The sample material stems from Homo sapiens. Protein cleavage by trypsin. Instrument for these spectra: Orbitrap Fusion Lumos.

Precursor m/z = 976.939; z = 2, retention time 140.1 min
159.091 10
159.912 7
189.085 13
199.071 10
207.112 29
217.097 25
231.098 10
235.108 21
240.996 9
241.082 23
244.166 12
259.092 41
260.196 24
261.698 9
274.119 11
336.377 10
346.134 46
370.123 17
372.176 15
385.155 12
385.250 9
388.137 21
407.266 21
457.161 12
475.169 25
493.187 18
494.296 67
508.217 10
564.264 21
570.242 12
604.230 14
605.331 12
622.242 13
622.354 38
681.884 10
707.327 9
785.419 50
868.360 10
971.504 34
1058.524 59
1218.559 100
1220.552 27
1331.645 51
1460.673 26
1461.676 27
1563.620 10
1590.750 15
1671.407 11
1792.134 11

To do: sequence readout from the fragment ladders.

The precursor ion at m/z 976.939 carries charge 2+, so its neutral mass is 1951.863 Da.

Stepping through the y ions from the C-terminus, beginning from water plus a proton (19.018):
y2 260.196: +241.178 = possibly K + L/I
y3 407.266: +147.070 = F
y4 494.296: +87.030 = S
y5 622.354: +128.058 = Q
y6 785.419: +163.065 = Y
y7 971.504: +186.085 = W
y8 1058.524: +87.020 = S
y9 1218.559: +160.035 = C(+57.02)
y10 1331.645: +113.086 = L/I
y11 1460.673: +129.028 = E
Subtract the last y ion from the whole peptide (MH+): 492.20 = residues not identified by this step

b-ion series, N-terminus onward, starting at 1.007 (a proton):
b2 235.108: +234.101 = possibly A + Y, or F + S, or H + P
b4 493.187: +258.079 = perhaps E + E
b5 622.242: +129.055 = E

From these steps alone: {234.101}{258.079}ELC[+57.0215]SWYQSF{241.178}. Any L could be I.

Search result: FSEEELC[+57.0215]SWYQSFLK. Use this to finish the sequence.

234.101: FS, 234.100 by calculation
258.079: EE, 258.085 by calculation
241.178: LK, 241.179 by calculation
Calculated mass 1951.866 Da; observed 1951.863 Da.

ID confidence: 0.99
Annotation:
- y2, 260.196
- y3, 407.266
- y4, 494.296
- y5, 622.354
- y6, 785.419
- y7, 971.504
- y8, 1058.524
- y9, 1218.559
- y10, 1331.645
- y11, 1460.673
- b2, 235.108
- b4, 493.187
- b5, 622.242
- y5-NH3, 605.331
- b2-H2O, 217.097
- b3-H2O, 346.134
- b5-H2O, 604.230
- a2, 207.112
- EE-CO internal, 231.098
- EE-H2O internal, 241.082
- EE internal, 259.092
- LC[+57.0215] internal, 274.119
- EEE-H2O internal, 370.123
- EEL internal, 372.176
- EEE internal, 388.137
- SEEE internal, 475.169
- immonium W, 159.091
- y11 M+1, 1461.676